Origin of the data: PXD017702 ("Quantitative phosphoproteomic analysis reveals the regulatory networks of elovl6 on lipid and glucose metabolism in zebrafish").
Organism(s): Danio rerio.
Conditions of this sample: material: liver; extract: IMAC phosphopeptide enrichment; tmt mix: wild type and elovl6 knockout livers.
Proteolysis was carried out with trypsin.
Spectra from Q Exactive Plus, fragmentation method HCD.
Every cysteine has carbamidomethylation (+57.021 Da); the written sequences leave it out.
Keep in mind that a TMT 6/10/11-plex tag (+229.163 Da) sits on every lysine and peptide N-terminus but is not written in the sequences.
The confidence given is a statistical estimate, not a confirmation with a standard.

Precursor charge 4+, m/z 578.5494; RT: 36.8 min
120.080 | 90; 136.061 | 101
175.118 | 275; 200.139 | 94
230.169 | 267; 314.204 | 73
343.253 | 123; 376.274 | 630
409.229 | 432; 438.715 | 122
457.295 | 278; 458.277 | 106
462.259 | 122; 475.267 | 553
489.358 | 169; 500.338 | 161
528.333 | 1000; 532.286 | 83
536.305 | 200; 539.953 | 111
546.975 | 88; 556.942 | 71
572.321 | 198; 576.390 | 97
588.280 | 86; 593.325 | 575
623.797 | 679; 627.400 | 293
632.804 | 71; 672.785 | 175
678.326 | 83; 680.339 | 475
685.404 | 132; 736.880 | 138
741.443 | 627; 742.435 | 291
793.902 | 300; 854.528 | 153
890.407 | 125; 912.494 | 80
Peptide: LNAVNLIAERPDS(ph)AEPHR, 99%
Mass error: +0.0 ppm
Backbone bonds with an ion: 9 of 17
Precursor neutral mass: 2310.168 Da
Residues the ladder does not order: A8-E15, P16-H17
Marked peaks: b3 = 528.333, y11-98^2 = 623.797, b5 = 741.443, y12-98^2 = 680.339, y3 = 409.229, y14-98^2 = 793.902, b4 = 627.400, b2 = 457.295, y1 = 175.118, cleaved tag = 230.169, y11^2 = 672.785, a3 = 500.338, b6 = 854.528, y13-98^2 = 736.880, y8-98 = 890.407, b1 = 343.253, y10-98^2 = 588.280, y6-98 = 678.326